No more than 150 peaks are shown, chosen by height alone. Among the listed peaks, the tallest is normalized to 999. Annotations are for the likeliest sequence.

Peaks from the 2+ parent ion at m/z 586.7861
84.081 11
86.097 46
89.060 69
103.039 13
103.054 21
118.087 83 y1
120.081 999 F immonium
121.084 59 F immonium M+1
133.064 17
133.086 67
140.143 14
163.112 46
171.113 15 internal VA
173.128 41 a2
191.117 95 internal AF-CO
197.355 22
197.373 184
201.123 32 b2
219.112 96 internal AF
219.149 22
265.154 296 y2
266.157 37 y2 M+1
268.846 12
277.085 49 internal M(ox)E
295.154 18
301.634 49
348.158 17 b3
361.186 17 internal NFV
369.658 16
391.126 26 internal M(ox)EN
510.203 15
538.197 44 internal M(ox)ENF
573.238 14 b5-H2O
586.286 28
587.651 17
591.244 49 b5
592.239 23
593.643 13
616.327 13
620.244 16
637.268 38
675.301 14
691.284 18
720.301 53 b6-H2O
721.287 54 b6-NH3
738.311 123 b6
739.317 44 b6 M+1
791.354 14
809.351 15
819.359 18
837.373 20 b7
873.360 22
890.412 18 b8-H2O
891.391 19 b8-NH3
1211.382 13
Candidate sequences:
- TVM(ox)ENFVAFV (99%)
Modifications: oxidation on M3
Formula: C54H81N11O16S
Error: -0.6 ppm
Organism: Bos taurus
Neutral mass: 1171.558 Da
Termini: one end was not made by the enzyme

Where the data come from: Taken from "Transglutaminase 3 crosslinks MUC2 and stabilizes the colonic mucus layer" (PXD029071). Organism of origin: Mus musculus. The study asks whether transglutaminase 3 (TGM3) cross-links the MUC2 mucin and stabilizes the colonic mucus layer. Colonic mucus from wild-type and Tgm3 knockout mice was separated by composite agarose-PAGE, and MUC2 bands were excised and analysed by LC-MS/MS to characterise the mucin. Recorded for this sample: strain: C57BL/6N; material: colonic mucus, MUC2 gel band; genotype: wild type. The proteins underwent trypsin digestion. Run on Q Exactive HF, fragmented with HCD.